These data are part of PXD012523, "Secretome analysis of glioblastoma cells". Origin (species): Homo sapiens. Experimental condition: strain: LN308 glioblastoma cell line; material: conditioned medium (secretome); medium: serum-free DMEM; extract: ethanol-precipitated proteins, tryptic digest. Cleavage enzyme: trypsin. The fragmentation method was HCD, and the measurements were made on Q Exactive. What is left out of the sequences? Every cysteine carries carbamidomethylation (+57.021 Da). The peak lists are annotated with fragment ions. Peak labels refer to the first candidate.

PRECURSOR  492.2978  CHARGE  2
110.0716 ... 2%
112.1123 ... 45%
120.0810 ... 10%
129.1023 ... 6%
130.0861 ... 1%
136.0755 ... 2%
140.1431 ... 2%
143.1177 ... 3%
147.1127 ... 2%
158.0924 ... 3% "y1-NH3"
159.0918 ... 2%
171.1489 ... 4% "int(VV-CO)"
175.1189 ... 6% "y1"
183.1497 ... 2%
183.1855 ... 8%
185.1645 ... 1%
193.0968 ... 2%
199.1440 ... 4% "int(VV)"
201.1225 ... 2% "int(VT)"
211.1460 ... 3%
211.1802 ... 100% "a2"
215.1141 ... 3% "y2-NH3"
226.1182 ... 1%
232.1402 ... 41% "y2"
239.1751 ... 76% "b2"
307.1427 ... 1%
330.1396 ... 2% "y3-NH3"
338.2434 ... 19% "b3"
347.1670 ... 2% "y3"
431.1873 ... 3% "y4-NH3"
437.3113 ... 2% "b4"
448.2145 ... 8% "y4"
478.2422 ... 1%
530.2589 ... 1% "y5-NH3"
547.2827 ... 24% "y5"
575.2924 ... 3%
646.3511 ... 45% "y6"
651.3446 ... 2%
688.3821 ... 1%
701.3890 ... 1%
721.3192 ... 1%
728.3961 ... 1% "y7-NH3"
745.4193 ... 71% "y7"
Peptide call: [+26.0157]-VLVVVTDGR
How sure: good
Mods: an acetaldehyde adduct on the N-terminus
Error: -0.1 ppm
Protein match: Collagen alpha-1(XII) chain (COL12A1, Q99715)
Location: 2428-2436
Species: Homo sapiens
Precursor neutral mass: 982.581 Da
Order not shown by the fragments: V1-L2